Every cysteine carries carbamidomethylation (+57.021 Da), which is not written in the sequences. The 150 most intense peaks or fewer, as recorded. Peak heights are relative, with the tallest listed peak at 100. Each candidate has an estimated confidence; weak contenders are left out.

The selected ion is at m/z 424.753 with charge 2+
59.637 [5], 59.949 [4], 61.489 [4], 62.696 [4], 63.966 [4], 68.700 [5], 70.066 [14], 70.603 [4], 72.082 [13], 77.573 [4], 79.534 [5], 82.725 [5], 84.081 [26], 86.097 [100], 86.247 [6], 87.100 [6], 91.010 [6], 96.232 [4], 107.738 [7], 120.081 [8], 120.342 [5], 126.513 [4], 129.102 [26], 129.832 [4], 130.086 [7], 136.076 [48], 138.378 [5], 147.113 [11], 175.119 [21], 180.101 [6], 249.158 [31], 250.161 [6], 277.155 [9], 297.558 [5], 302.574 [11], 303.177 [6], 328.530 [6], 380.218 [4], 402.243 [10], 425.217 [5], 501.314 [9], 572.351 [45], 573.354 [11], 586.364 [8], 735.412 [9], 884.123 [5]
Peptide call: IYAVVQR [99%]
Modified residues: none; Molecular formula: C39H65N11O10; Monoisotopic mass: 847.4916 Da; Bond coverage: 6 of 6; Precursor neutral mass: 847.491 Da; Order not shown by the fragments: none
What each peak is: 72.08 (imm V); 86.10 (imm L/I); 87.10 (imm L/I iso1); 136.08 (imm Y); 175.12 (y1); 249.16 (a2); 250.16 (a2 iso1); 277.16 (b2); 303.18 (y2); 402.24 (y3); 501.31 (y4); 572.35 (y5); 573.35 (y5 iso1); 735.41 (y6)

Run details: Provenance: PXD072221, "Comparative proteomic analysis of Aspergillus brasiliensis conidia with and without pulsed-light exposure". Sample source (organism): Aspergillus brasiliensis CBS 101740. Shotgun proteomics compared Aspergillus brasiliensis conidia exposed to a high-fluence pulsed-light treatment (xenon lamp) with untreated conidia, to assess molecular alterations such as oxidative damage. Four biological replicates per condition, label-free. Conditions of this sample: strain: CBS 101740; material: conidia; treatment: pulsed light; dose: 1.24 J/cm2. Protease for the digest: trypsin. MS/MS acquired on Q Exactive HF.